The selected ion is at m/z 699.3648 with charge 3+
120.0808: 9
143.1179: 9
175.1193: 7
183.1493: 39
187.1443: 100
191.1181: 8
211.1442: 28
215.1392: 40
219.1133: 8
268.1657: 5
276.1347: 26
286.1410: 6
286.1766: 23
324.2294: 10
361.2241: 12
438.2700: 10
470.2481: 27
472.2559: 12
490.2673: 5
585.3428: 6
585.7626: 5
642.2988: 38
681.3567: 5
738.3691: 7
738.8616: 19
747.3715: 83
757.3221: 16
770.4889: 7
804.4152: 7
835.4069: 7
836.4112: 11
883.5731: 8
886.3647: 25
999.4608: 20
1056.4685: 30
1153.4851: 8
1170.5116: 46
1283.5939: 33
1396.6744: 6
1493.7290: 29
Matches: {"TLAFGIPIINGLEDGDHSAR": 0.99}
Modifications: none
Precursor mass error: +1.3 ppm
Backbone bonds with an ion: 14 of 19
What each peak is:
imm. F: 120.0808
y1: 175.1193
internal IP-CO: 183.1493
a2: 187.1443
internal AF-CO: 191.1181
internal IP: 211.1442
b2: 215.1392
internal AF: 219.1133
b3-H2O: 268.1657
internal AFG: 276.1347
b3: 286.1766
internal IPI: 324.2294
internal PIIN: 438.2700
y4: 470.2481
b5-H2O: 472.2559
b5: 490.2673
b6-H2O: 585.3428
y11++: 585.7626
y6: 642.2988
y14-H2O++: 738.3691
y14-NH3++: 738.8616
y14++: 747.3715
y7: 757.3221
y8: 886.3647
y9: 999.4608
y10: 1056.4685
y11-NH3: 1153.4851
y11: 1170.5116
y12: 1283.5939
y13: 1396.6744
y14: 1493.7290

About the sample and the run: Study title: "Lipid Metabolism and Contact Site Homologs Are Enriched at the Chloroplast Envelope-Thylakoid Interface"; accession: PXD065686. Material from Lathyrus oleraceus was analysed. Sample details: material: chloroplast membrane fraction; extract: sucrose gradient membrane fraction, in-gel tryptic digest. Protease for the digest: trypsin. Instrument of acquisition: Orbitrap Eclipse.